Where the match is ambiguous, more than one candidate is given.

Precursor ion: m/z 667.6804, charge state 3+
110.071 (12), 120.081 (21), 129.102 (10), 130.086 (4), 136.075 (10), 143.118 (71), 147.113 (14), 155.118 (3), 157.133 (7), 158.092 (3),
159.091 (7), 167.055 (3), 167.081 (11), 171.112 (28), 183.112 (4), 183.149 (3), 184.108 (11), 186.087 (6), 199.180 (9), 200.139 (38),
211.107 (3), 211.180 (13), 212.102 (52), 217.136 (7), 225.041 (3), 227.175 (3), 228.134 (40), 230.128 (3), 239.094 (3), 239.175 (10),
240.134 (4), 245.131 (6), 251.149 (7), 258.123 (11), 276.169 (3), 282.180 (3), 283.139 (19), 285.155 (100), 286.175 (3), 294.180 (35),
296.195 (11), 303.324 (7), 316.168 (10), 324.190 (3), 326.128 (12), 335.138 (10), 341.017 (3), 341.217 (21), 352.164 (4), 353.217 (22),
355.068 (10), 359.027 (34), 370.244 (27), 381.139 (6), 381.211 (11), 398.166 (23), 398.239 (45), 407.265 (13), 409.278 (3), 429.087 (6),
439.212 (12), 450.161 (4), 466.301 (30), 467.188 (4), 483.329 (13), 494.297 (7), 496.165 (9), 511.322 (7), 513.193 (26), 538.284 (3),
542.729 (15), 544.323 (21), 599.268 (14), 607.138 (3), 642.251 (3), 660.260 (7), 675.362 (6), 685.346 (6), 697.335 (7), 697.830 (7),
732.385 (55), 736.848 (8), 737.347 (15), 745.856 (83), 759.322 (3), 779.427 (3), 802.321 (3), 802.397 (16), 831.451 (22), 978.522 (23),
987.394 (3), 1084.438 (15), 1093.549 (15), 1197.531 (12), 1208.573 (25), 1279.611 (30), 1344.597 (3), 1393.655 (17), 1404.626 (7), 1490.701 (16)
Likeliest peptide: GLNLLPNADDFVGMHIFK
Reliability: 99%
Modified residues: none
Chemical formula: C92H141N23O25S
Error: +0.2 ppm
Matched intensity: 74%
Cleavages seen: 16 of 17
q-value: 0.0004
Measured neutral mass: 2000.019 Da
Stretches of unproven order: G1-L2
Fragment matches:
147.113: y1
294.180: y2
407.265: y3
544.323: y4
675.362: y5
732.385: y6
831.451: y7
978.522: y8
1093.549: y9
1208.573: y10
1279.611: y11
1393.655: y12
697.335: y12^2+
1490.701: y13
745.856: y13^2+
802.397: y14^2+
171.112: b2
285.155: b3
398.239: b4
511.322: b5
129.102: y1-H2O
130.086: y1-NH3
276.169: y2-H2O
736.848: y13-H2O^2+
737.347: y13-NH3^2+
381.211: b4-NH3
494.297: b5-NH3
143.118: a2
370.244: a4
483.329: a5
158.092: int. NA-CO
184.108: int. PN-CO
186.087: int. NA
199.180: int. LL-CO
200.139: int. LN-CO
212.102: int. PN
227.175: int. LL
228.134: int. LN
251.149: int. HI
283.139: int. PNA
326.128: int. GMH
341.217: int. LNL
398.166: int. PNAD
439.212: int. GMHI
513.193: int. PNADD
660.260: int. PNADDF
110.071: imm H
120.081: imm F
697.830: y12^2+ iso1

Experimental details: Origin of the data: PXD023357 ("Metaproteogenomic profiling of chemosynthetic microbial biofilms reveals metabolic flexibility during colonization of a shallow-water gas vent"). Sample details: organism: microbial mat metagenome (Epsilon- and Gammaproteobacteria); material: filamentous microbial biofilm; setting: shallow-water marine gas vent, about 3 m depth; extract: total protein, Laemmli buffer and urea, in-gel trypsin digest; method: label-free nanoLC-MS/MS, C18, Q Exactive HF, data-dependent acquisition. Enzyme: trypsin.